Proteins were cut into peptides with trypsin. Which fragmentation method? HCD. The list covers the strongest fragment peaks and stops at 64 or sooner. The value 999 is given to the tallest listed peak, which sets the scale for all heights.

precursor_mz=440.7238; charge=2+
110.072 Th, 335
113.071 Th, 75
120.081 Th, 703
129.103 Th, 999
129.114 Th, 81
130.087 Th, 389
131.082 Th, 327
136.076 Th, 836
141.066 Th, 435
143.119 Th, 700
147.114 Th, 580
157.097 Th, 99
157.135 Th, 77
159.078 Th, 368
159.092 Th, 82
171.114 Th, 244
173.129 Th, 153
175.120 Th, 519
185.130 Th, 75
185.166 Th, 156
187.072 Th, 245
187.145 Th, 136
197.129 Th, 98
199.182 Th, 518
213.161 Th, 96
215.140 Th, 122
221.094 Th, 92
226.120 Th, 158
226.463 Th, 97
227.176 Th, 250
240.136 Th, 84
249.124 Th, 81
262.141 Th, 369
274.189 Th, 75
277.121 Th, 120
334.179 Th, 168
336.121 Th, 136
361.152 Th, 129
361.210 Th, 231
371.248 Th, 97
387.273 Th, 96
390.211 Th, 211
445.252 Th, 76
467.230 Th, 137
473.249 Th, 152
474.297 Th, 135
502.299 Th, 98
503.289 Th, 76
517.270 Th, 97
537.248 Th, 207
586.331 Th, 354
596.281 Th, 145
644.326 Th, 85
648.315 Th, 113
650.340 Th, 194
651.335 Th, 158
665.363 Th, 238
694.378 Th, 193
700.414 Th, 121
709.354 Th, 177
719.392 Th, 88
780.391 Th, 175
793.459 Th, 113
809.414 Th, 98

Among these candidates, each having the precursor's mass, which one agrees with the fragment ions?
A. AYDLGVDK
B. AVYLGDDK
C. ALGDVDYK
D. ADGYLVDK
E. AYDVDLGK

Option D, ADGYLVDK.

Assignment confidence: very high, 99%
Peak identities: y1 = 147.114, y2 = 262.141, y3 = 361.210, y4 = 474.297, y6 = 694.378, y7 = 809.414, b2 = 187.072, y1-H2O = 129.103, y1-NH3 = 130.087, a2 = 159.078, internal GYL = 334.179, internal DGY = 336.121, imm. Y = 136.076